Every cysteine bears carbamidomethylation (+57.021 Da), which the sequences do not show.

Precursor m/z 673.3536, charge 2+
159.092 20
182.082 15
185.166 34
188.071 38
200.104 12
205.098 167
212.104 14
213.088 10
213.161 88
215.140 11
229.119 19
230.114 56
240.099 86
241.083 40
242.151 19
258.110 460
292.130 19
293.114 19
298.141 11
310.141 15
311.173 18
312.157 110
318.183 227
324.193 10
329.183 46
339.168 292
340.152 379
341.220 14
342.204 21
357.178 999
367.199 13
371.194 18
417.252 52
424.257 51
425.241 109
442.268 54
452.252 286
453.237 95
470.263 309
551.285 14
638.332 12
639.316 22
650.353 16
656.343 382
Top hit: ITPAEGPVVTAQY, 0.40
Labelled peaks: 182.082 y1 | 310.141 y2 | 215.140 b2 | 292.130 y2-H2O | 293.114 y2-NH3 | 551.285 b6-H2O

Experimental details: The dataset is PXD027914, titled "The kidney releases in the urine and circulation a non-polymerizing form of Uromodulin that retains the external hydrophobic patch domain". The sample derives from Homo sapiens. The study asks whether a non-polymerizing form of uromodulin that keeps the external hydrophobic patch (THP+EHP) exists in urine and serum. Uromodulin was immunoprecipitated from human urine (after removing polymerizing THP) or from serum and digested with trypsin or chymotrypsin to map its C terminus by LC-MS/MS with different fragmentation modes. Sample conditions: method: Orbitrap Fusion Lumos, chymotrypsin digest, EThcD. Protease used: chymotrypsin. For these spectra the fragmentation method was HCD.